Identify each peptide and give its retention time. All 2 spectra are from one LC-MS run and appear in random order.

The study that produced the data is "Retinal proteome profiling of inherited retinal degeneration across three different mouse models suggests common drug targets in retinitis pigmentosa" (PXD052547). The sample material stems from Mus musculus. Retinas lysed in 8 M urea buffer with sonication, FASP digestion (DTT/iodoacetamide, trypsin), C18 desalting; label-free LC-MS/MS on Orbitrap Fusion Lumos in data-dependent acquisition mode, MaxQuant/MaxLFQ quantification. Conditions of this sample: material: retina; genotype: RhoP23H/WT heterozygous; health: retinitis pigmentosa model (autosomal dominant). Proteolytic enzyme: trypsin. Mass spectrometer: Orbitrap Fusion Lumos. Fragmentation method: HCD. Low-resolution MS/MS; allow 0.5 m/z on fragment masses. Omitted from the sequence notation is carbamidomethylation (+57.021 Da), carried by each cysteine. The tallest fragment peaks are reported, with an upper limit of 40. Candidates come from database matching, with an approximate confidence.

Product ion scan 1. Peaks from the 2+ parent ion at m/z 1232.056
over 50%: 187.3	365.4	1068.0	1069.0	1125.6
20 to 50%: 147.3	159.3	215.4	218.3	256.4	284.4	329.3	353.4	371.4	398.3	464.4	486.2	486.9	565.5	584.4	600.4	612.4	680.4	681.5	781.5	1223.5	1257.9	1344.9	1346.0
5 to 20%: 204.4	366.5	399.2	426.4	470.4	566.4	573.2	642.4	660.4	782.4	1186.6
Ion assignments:
365.4,y(3)
1068.0,y(19)++
187.3,a(2)
565.5,y(5)
329.3,b(3)
1223.5,p-H2O++
1344.9,y(12)
215.4,b(2)
398.3,a(4)
159.3,imm. W
218.3,y(2)
680.4,y(6)
584.4,a(5)
781.5,y(7)
1346.0,y(12) 13C
612.4,b(5)
464.4,y(4)
1257.9,y(11)
147.3,y(1)
366.5,y(3) 13C
426.4,b(4)
566.4,y(5) 13C
782.4,y(7) 13C
1186.6,y(10)
Likeliest peptide: TINPWSDSSMSAEEFTDTVFAK (confidence 99%)
Recorded at 79.1 min

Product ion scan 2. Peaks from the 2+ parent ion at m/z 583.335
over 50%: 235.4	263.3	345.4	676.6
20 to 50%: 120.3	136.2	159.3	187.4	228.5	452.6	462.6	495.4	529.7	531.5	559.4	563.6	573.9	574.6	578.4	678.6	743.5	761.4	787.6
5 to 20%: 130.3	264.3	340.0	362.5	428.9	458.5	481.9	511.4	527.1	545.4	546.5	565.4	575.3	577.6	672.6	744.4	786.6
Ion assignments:
235.4,a(2)
263.3,b(2)
676.6,y(6)
462.6,y(4)
573.9,p-H2O++
452.6,y(8)++
120.3,imm. F
563.6,y(5)
362.5,b(3)
130.3,y(1)-NH3
546.5,y(5)-NH3
786.6,y(7)-H2O
Likeliest peptide: YVVQITPAFK (confidence 99%)
Recorded at 57.8 min